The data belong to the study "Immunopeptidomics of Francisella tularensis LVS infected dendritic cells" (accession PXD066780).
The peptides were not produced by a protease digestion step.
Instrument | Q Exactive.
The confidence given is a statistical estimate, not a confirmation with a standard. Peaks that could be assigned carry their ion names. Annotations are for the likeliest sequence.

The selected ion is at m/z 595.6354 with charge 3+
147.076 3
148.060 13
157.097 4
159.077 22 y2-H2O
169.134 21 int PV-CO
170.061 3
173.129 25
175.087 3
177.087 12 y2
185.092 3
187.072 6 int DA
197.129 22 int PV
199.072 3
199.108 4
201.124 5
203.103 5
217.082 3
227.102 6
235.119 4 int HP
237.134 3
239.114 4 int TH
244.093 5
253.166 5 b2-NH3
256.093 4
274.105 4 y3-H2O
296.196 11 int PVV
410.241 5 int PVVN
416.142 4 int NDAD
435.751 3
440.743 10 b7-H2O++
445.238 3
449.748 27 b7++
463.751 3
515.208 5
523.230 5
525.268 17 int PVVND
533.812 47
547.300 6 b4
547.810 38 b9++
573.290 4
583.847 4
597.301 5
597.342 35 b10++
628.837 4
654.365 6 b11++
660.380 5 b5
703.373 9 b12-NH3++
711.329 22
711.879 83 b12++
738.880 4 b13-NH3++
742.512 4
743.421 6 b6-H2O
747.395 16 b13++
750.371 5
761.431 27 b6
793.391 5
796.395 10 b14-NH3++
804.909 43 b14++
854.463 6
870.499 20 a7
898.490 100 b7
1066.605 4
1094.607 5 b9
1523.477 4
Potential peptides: {"LRYNITHPVVNDADAS": 0.99}
Mods: none; Formula: C77H121N23O26; Bonds covered: 10 of 15; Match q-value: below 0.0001; Protein match: NHL repeat-containing protein 2 (Nhlrc2, Q8BZW8); Position in protein: 137-152; Residues whose order the peaks leave open: L1-N4, P8-V9, A15-S16